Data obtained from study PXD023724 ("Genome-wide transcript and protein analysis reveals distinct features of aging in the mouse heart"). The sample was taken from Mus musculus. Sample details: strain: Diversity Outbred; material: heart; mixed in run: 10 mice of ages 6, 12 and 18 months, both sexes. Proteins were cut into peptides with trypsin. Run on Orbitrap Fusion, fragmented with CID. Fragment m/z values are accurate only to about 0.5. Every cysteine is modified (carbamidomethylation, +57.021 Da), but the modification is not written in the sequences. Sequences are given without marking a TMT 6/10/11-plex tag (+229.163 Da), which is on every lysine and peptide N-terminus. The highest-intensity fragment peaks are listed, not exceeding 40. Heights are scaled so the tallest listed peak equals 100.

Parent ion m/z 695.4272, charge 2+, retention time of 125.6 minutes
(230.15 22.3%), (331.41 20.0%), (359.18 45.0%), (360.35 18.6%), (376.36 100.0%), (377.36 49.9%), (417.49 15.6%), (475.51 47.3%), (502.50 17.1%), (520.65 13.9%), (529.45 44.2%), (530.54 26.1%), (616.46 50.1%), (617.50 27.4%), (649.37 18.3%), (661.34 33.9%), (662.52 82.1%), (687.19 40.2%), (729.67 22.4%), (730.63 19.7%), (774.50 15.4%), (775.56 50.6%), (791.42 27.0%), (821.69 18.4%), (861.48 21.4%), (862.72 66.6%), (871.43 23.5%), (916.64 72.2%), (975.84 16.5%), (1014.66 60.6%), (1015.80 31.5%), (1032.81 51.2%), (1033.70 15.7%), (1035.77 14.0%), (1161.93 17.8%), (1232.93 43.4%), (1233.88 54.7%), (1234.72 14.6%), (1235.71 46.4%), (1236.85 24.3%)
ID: EGLSLWVK
Conf.: firm, 99%
Chemical formula: C60[13C]8H110N12[15N]2O16; Monoisotopic mass: 1388.8433 Da; Error: -2.5 ppm; Share of listed intensity explained: 35%; Bond coverage: 6 of 7; Organism: Mus musculus; Residues whose order the peaks leave open: G2-L3
Ion assignments:
(230.15 22.3%) = unassigned, (331.41 20.0%) = a1, (359.18 45.0%) = b1, (360.35 18.6%) = unassigned, (376.36 100.0%) = y1, (377.36 49.9%) = unassigned, (417.49 15.6%) = unassigned, (475.51 47.3%) = y2, (502.50 17.1%) = unassigned, (520.65 13.9%) = unassigned, (529.45 44.2%) = b3, (530.54 26.1%) = unassigned, (616.46 50.1%) = b4, (617.50 27.4%) = unassigned, (649.37 18.3%) = unassigned, (661.34 33.9%) = y3, (662.52 82.1%) = unassigned, (687.19 40.2%) = unassigned, (729.67 22.4%) = b5, (730.63 19.7%) = unassigned, (774.50 15.4%) = y4, (775.56 50.6%) = unassigned, (791.42 27.0%) = unassigned, (821.69 18.4%) = unassigned, (861.48 21.4%) = y5, (862.72 66.6%) = unassigned, (871.43 23.5%) = unassigned, (916.64 72.2%) = unassigned, (975.84 16.5%) = unassigned, (1014.66 60.6%) = b7, (1015.80 31.5%) = b7 13C, (1032.81 51.2%) = unassigned, (1033.70 15.7%) = unassigned, (1035.77 14.0%) = unassigned, (1161.93 17.8%) = unassigned, (1232.93 43.4%) = unassigned, (1233.88 54.7%) = unassigned, (1234.72 14.6%) = unassigned, (1235.71 46.4%) = unassigned, (1236.85 24.3%) = unassigned